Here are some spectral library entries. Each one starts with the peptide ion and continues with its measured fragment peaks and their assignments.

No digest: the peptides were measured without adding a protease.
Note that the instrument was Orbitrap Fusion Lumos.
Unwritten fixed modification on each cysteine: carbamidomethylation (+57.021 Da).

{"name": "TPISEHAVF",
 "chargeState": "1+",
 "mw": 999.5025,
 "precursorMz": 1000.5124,
 "Mz": [110.071,171.112,199.107,209.103,267.107,290.160,308.170,312.191,338.144,354.139,381.211,399.221,425.176,427.216,444.243,473.248,510.253,524.243,528.264,536.277,564.275,593.301,619.314,621.295,635.312,637.328,647.312,664.339,665.322,689.325,692.334,708.364,718.349,734.382,736.360,807.437,817.419,835.429,899.456,982.495],
 "I": [23,10,10,43,16,10,18,9,19,33,11,15,31,8,18,31,37,19,22,8,17,15,9,13,19,61,47,26,44,11,13,30,40,10,100,10,11,34,10,11],
 "annotation": ["imm. H","a2","b2","int(HA)","int(EH)","","int(HAV)","b3","int(EHA)","int(SEH)","b4-H2O","b4","int(SEHA)","int(PISE)","","y4","b5-H2O","","b5","","int(PISEH)","","","","int(PISEHA)","a6","b6-H2O","","b6","y6","","a7","b7-H2O","","b7","a8","b8-H2O","b8","y8","precursor-H2O"]}
Confidence in the match: 99%

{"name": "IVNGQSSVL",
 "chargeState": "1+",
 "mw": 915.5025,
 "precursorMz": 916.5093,
 "Mz": [300.129,327.202,384.223,387.161,399.197,401.249,413.213,441.208,456.183,459.218,495.253,512.281,533.290,538.224,554.292,555.250,556.233,573.257,581.301,582.285,590.312,599.313,637.291,650.324,651.308,654.319,668.334,669.318,686.345,704.354,739.404,749.394,750.374,757.418,767.402,768.386,785.413,880.485,898.496,899.482],
 "I": [31,13,10,19,9,19,15,11,8,8,16,51,10,18,9,26,14,13,16,13,11,40,8,22,26,10,53,25,42,32,10,21,40,14,100,29,59,12,26,12],
 "annotation": ["int(NGQ)","b3","b4","int(NGQS)","int(VNGQ)","","","","","","b5-NH3","b5","y5","","","","","","b6-H2O","b6-NH3","y6","b6","","","","","b7-H2O","b7-NH3","b7","y7","","","","a8","b8-H2O","b8-NH3","b8","","precursor-H2O","precursor-NH3"]}
Confidence in the match: 99%

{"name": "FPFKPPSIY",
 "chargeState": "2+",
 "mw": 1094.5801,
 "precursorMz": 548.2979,
 "Mz": [120.080,129.102,132.102,136.075,165.054,173.128,182.081,185.164,199.180,217.133,229.154,233.149,245.128,249.159,277.153,295.164,401.217,520.289,576.301,586.365,673.397,699.447,704.396,738.481,739.447,749.432,767.441,783.412,801.426,820.465,839.530,851.463,862.505,867.526,869.506,886.512,914.509,933.547,948.515,1095.585],
 "I": [26,9,8,24,5,4,15,3,4,14,33,6,9,27,10,3,4,5,45,6,17,4,13,7,24,7,18,9,12,69,12,28,5,72,10,16,13,4,100,7],
 "annotation": ["imm. F","","","imm. Y","","","y1","","","a2","","","b2","","","y2","b7^2","b4","y5","","","","y6","","","","","b7-H2O","b7","","","y7","","","","a8","b8","","y8","precursor"]}
Confidence in the match: 99%

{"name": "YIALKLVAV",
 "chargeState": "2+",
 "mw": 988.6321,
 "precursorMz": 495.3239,
 "Mz": [118.086,120.081,129.102,136.075,143.117,187.143,189.123,215.139,221.128,233.164,242.186,249.159,269.160,277.153,313.222,341.252,342.238,348.190,371.238,408.296,412.289,426.306,497.381,525.374,529.369,596.411,642.453,643.386,697.913,698.383,702.455,713.489,728.375,774.475,801.526,1052.618,1151.686,1236.782,1265.770,1365.819],
 "I": [9,16,31,67,6,35,10,7,6,11,8,100,7,24,12,6,6,9,6,7,10,37,7,38,8,25,10,7,9,6,9,47,8,11,7,12,6,8,7,9],
 "annotation": ["y1","","","imm. Y","","","y2","","","","int(LK)","a2","","b2","int(ALK)","int(KLV)","","b3","","","int(KLVA)","int(IALK)","","","y5","","y6","","","","b6","y7","","","b7","","","","",""]}
Confidence in the match: 99%

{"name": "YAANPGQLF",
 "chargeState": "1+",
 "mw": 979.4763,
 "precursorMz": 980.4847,
 "Mz": [101.071,136.075,155.081,166.086,172.108,186.087,207.112,212.102,214.154,235.107,242.149,255.144,269.123,279.169,283.139,286.150,299.170,306.144,351.201,363.128,368.228,375.165,379.196,380.155,389.217,396.223,397.181,420.186,446.202,500.212,517.239,544.276,557.234,561.301,564.270,574.260,661.318,663.323,685.291,702.319],
 "I": [5,7,5,6,11,8,7,4,3,15,3,9,3,4,100,3,5,8,6,3,16,8,5,4,5,30,6,8,3,5,4,12,10,32,4,4,8,5,6,4],
 "annotation": ["imm. Q","imm. Y","","y1","","","a2","","","b2","","","int(NPG)","y2","int(ANP)","","int(GQL)","b3","","","","","","","y3-H2O","int(PGQL)","int(NPGQ)","b4","","b5-NH3","b5","y5-NH3","b6-NH3","y5","","b6","","","b7-NH3","b7"]}
Confidence in the match: 99%